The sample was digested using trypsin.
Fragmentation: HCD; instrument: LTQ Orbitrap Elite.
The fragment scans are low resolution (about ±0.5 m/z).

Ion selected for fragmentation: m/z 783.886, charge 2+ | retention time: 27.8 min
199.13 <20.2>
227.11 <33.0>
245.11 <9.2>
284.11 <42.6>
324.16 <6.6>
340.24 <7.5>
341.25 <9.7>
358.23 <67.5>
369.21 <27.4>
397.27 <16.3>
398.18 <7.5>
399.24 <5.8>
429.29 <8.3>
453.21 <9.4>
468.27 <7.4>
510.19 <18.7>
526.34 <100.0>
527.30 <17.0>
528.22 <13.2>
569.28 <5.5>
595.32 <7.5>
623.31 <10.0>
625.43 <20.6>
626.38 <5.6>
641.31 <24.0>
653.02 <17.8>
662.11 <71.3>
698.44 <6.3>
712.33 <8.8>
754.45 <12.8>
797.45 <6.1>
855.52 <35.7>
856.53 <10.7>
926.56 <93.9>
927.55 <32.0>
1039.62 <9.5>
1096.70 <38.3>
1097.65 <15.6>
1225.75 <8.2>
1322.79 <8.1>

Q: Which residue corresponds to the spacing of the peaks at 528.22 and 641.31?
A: Gap of 113.09 observed, consistent with residue mass 113.08 for leucine or isoleucine (L/I).

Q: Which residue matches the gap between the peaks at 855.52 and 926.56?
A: Gap 71.04: alanine (A), residue mass 71.04.

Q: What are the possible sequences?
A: EDPEGIATEVPAPNK [confident]

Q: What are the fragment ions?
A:
ion	m/z
b2-18	227.11
b2	245.11
b3-18	324.16
y3-18	340.24
y3-17	341.25
y3	358.23
y4	429.29
b4-18	453.21
b5-18	510.19
y5	526.34
y5 iso1	527.30
b5	528.22
b6-18	623.31
y6	625.43
y6 iso1	626.38
b6	641.31
y13-18^2	653.02
y13^2	662.11
b7	712.33
y7	754.45
y8	855.52
y8 iso1	856.53
y9	926.56
y9 iso1	927.55
y10	1039.62
y11	1096.70
y11 iso1	1097.65
y12	1225.75
y13	1322.79

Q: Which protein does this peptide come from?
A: Large ribosomal subunit protein uL6 (rplF, B8I7Z4, Ruminiclostridium cellulolyticum), residues 117 to 131.

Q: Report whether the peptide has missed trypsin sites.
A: It has none.